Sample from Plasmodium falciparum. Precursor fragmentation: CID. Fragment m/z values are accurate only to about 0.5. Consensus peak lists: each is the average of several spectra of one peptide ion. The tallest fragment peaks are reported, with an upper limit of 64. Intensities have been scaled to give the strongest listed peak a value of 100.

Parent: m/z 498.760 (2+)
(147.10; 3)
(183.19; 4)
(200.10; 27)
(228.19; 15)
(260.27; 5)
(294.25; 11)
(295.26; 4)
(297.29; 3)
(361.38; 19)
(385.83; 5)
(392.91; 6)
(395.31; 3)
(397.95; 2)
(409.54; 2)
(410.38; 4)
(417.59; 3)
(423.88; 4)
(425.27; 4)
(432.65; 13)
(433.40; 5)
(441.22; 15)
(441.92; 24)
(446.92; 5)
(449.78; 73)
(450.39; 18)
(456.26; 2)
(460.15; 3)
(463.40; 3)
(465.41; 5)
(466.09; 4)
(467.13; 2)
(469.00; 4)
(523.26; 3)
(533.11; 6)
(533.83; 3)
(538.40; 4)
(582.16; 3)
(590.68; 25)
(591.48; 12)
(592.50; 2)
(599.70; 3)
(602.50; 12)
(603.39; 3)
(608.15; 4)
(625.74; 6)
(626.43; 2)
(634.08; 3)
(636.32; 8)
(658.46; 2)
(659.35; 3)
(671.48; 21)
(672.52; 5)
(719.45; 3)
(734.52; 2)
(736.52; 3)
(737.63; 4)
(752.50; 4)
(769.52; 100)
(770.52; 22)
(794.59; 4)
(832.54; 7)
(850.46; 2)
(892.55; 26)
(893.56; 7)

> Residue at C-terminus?
Lysine, K.

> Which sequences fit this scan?
NIS[Phospho]QITIK (prob. 0.99)

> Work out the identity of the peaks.
y1 = 147.10, a2 = 200.10, b2 = 228.19, y2 = 260.27, b3-H3PO4 = 297.29, y3 = 361.38, b3 = 395.31, b4-H3PO4 = 425.27, y7++ = 441.92, precursor-H3PO4++ = 449.78, b4 = 523.26, b5-H3PO4 = 538.40, y5 = 602.50, y5 iso1 = 603.39, b5 = 636.32, y6-H3PO4 = 671.48, y6-H3PO4 iso1 = 672.52, b6-H2O = 719.45, b7-H3PO4 = 752.50, y6 = 769.52, y6 iso1 = 770.52, b7-H2O = 832.54, b7 = 850.46

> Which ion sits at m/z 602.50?
The peak at m/z 602.50 is y5: the last 5 residues (QITIK), charge 1+.